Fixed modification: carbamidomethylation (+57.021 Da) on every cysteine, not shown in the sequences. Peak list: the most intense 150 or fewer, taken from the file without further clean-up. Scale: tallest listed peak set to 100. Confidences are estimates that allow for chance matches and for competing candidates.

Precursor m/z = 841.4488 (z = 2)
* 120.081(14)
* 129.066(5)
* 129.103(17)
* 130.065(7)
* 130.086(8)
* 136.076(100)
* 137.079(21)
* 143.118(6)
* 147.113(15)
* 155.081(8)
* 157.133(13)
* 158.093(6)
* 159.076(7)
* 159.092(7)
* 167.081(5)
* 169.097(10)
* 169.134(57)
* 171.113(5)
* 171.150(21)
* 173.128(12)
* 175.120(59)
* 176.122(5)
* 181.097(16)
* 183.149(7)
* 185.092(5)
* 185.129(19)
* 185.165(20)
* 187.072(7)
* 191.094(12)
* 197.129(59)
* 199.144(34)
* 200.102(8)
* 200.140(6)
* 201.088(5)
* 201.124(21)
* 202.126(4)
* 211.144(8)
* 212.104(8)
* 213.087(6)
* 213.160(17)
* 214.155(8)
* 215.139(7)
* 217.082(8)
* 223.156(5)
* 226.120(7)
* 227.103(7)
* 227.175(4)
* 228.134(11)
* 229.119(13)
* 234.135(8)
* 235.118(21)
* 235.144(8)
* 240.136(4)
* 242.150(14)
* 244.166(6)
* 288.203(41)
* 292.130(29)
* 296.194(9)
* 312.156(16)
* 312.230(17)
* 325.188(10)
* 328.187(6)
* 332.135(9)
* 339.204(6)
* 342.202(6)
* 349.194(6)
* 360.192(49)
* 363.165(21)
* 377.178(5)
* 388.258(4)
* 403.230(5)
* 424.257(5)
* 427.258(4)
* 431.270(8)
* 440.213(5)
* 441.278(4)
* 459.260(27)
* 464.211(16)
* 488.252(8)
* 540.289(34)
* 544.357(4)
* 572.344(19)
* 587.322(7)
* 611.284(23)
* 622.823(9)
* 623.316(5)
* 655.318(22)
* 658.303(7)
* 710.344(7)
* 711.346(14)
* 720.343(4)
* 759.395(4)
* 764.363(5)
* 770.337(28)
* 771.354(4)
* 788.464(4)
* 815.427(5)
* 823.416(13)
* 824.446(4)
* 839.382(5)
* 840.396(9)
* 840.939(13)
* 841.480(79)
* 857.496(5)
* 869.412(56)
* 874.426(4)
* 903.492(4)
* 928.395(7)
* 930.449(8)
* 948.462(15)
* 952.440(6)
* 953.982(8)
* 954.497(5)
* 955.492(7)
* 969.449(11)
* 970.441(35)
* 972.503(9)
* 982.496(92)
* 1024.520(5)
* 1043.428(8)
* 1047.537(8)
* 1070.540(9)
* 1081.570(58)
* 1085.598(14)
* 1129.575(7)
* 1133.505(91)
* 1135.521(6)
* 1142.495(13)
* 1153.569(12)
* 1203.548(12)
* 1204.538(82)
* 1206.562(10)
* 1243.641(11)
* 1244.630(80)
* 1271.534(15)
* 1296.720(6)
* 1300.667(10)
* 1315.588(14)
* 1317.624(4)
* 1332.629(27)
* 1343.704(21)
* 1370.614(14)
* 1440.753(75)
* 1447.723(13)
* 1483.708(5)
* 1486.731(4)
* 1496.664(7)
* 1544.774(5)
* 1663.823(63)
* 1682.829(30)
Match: AGIPVYVLVDDHDLR (99%)
Molecular formula: C76H120N20O23
Calculated mass: 1680.8835 Da
Mass error: -0.3 ppm
Share of listed intensity explained: 35%
Cleavages seen: 13 of 14
Source protein: Putative restriction endonuclease domain-containing protein (SRIMR7_11595, A0ABY3YZQ6)
Residues: 153-167
Peak assignments: 175.120 is y1, 288.203 is y2, 403.230 is y3, 540.289 is y4, 655.318 is y5, 770.337 is y6, 869.412 is y7, 982.496 is y8, 1081.570 is y9, 1244.630 is y10, 622.823 is y10²⁺, 1343.704 is y11, 1440.753 is y12, 129.066 is b2, 242.150 is b3, 339.204 is b4, 158.093 is y1-NH3, 214.155 is a3, 312.230 is VLV internal, 328.187 is LVD internal, 360.192 is PVY internal, 427.258 is VLVD internal, 459.260 is PVYV internal, 572.344 is PVYVL internal, 136.076 is immonium Y, 137.079 is immonium Y iso1, 176.122 is y1 iso1

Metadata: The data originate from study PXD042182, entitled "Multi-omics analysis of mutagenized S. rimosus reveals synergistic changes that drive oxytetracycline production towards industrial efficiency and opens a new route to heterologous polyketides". The sample was taken from Streptomyces rimosus subsp. rimosus. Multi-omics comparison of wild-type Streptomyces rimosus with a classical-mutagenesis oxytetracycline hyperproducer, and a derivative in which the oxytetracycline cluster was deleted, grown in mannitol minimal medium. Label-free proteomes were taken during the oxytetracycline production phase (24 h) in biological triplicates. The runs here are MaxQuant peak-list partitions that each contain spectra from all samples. Sample conditions: material: cells. The digest was prepared with trypsin. Instrument: Q Exactive HF. Fragments with a clear isotope pattern were recalculated as singly charged ions.